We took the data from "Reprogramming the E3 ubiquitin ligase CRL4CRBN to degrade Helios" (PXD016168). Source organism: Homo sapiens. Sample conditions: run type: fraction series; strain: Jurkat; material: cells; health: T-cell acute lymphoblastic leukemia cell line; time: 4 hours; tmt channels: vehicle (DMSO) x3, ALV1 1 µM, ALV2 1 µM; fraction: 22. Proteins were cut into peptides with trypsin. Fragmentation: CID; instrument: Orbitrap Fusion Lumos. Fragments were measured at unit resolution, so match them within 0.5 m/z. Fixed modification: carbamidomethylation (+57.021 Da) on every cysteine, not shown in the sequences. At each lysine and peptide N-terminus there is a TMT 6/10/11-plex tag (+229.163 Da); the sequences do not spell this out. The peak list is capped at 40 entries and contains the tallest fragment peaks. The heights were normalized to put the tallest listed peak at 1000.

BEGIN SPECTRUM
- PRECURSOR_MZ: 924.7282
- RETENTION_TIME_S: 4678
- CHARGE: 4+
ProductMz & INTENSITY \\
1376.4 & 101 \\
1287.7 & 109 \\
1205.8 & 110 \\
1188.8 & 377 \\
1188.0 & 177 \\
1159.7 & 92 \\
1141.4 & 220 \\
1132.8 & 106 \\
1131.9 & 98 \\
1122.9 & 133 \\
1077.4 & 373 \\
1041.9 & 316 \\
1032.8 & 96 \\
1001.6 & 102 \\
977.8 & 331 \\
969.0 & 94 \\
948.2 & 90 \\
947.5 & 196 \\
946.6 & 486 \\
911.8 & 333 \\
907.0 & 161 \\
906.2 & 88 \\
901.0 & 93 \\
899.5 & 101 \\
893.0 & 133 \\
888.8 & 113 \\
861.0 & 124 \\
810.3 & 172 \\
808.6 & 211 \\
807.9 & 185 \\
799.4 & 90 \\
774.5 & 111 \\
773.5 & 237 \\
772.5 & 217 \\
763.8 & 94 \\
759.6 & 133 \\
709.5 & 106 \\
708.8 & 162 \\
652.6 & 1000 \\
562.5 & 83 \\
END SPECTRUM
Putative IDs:
1. NTNTINNGTQQQAQSM(+15.99)TTTIKPGDDWK	0.99
Calculated mass: 3694.8829 Da
Precursor mass error: +0.2 ppm
Matched intensity: 42%
From protein: Probable ATP-dependent RNA helicase DDX6 (DDX6, P26196)
Organism: Homo sapiens
Precursor neutral mass: 3694.884 Da
Matched peaks: y2 +WK 562.5, y6 946.6, y9^2 +TIK 759.6, y13^2 977.8, y14^2 +Q 1041.9, y15^2 +A 1077.4, y16^2 +Q 1141.4, y20^3 899.5, b5 773.5, b7 +NN 1001.6, b9 +GT 1159.7, b10 +Q 1287.7, b13^2 +QQA 807.9, y14-H2O^2 1032.8, b5+i 774.5, y6+i 947.5